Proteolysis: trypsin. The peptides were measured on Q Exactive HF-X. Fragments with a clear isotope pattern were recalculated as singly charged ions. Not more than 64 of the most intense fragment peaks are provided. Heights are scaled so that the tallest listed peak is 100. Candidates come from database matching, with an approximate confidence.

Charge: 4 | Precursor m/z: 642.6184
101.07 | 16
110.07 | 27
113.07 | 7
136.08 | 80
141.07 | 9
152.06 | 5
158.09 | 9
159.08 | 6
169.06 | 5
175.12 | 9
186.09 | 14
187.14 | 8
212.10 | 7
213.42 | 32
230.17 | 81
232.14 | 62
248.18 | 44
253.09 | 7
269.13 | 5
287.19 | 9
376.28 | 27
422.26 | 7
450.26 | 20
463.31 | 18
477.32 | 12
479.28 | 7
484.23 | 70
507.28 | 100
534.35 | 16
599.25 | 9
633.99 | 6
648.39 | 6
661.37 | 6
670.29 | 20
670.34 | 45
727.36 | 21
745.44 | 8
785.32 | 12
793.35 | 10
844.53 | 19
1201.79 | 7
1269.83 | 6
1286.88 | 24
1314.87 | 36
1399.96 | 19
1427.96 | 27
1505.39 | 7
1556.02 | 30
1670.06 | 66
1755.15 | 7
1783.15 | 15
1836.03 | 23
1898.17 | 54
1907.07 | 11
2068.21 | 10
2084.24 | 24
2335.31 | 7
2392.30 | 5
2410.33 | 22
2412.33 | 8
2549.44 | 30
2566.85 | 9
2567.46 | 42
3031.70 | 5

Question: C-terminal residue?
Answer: R = arginine.

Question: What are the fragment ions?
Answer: y1 (175.12); y2 (232.14); y4 (484.23); y5 (599.25); y6 (670.29); y7 (785.32); b4 (844.53); b5 (1201.79); b6 (1314.87); b7 (1427.96); b8 (1556.02); b9 (1670.06); b10 (1783.15); b11 (1898.17); b13 (2084.24); y1-NH3 (158.09); a6 (1286.88); a7 (1399.96); a10 (1755.15); prec (2567.46); Imm-Q (101.07); Imm-H (110.07); tag ion (230.17)

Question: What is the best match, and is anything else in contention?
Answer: [+229.1629]-K[+229.1629]AADK[+229.1629]LIQNLDAN[+0.9840]HDGR
Probability correct: 0.99
Could also be: n/a